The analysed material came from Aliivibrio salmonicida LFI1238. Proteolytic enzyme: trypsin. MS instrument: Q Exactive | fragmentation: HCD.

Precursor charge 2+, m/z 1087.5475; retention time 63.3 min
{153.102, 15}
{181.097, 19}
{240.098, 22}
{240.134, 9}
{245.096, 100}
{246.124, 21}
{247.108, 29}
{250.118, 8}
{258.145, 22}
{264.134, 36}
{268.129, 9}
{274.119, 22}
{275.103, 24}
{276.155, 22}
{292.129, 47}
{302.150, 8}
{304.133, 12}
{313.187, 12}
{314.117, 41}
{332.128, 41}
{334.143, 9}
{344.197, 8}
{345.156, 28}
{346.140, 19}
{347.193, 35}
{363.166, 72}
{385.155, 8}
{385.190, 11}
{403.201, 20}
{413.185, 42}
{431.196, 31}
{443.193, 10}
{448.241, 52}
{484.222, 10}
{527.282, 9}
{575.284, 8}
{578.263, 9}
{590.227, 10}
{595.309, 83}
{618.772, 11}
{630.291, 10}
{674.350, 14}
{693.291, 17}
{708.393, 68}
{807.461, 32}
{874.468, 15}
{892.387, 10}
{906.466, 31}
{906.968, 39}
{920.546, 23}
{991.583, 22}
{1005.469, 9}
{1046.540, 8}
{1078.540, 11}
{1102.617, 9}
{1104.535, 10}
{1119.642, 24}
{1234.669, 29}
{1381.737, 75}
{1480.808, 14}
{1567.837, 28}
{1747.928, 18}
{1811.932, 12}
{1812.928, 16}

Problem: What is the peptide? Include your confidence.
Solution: QYAPM[Oxidation]SVFDQALVIFTAEK (99%)

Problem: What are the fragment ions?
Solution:
int(PM[Oxidation]): 245.10
y2-H2O: 258.15
a2: 264.13
b2-H2O: 274.12
b2-NH3: 275.10
y2: 276.16
b2: 292.13
int(QAL): 313.19
int(PM[Oxidation]S-H2O): 314.12
int(PM[Oxidation]S): 332.13
int(M[Oxidation]SV): 334.14
b3-H2O: 345.16
b3-NH3: 346.14
y3: 347.19
b3: 363.17
int(PM[Oxidation]SV): 431.20
b4-NH3: 443.19
y4: 448.24
int(PM[Oxidation]SVF): 578.26
b5-NH3: 590.23
y5: 595.31
b6-CH4SO: 630.29
int(PM[Oxidation]SVFD): 693.29
y6: 708.39
y7: 807.46
y16-CH4SO(2+): 874.47
y16(2+): 906.47
y16(2+) 13C: 906.97
y8: 920.55
y9: 991.58
precursor-H2O(2+): 1078.54
y10-NH3: 1102.62
y10: 1119.64
y11: 1234.67
y12: 1381.74
y13: 1480.81
y14: 1567.84
y16-CH4SO: 1747.93
y16: 1811.93
y16 13C: 1812.93

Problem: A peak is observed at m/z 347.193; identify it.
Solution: At m/z 347.193: y3, corresponding to the last 3 residues (AEK), charge 1+.